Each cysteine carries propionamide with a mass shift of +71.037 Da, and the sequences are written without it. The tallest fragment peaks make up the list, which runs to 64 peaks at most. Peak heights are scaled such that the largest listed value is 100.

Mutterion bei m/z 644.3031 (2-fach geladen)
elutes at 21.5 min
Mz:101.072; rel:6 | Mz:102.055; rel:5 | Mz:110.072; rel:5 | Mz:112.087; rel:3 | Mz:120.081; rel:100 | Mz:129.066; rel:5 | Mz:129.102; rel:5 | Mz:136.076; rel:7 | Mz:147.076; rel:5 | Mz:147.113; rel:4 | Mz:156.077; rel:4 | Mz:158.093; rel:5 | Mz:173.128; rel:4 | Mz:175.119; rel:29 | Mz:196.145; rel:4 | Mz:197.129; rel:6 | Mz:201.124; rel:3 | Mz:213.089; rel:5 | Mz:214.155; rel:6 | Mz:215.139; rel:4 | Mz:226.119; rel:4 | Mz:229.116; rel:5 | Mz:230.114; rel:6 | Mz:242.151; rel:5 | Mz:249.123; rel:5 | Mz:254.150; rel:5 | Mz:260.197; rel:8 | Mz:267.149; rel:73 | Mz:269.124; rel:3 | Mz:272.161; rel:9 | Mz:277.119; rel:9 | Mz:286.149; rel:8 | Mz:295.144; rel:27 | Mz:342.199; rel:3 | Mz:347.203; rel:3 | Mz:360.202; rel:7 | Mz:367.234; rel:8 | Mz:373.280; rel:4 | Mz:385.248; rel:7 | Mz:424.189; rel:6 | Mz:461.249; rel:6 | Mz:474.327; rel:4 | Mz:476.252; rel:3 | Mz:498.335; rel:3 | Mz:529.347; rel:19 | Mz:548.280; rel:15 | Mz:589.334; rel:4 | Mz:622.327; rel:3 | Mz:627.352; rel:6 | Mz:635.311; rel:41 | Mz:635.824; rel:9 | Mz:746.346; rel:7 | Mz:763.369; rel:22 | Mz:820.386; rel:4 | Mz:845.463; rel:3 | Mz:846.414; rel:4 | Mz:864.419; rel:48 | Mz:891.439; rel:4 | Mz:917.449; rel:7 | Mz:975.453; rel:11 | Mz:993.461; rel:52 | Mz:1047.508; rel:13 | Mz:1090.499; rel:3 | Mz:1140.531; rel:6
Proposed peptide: FFETQSSTGQR
Confidence: 0.99
Alternatives: none
Chemical formula: C55H82N16O20
Theoretical neutral mass: 1286.5891 Da
Intensity explained: 70%
Bonds covered: 9 of 10
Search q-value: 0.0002
Observed mass: 1286.592 Da
Labelled peaks: imm(Q) (101.07) | imm(E) (102.06) | imm(R-NH3) (112.09) | imm(F) (120.08) | y1-NH3 (158.09) | y1 (175.12) | int TQ (230.11) | int FE-CO (249.12) | a2 (267.15) | int FE (277.12) | y2-NH3 (286.15) | b2 (295.14) | y3 (360.20) | b3 (424.19) | y4 (461.25) | y5 (548.28) | y6 (635.31) | y7-NH3 (746.35) | y7 (763.37) | y8-H2O (846.41) | y8 (864.42) | y9-H2O (975.45) | y9 (993.46) | y10 (1140.53)

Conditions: Enzymatic digestion was performed using trypsin. MS instrument: Q Exactive.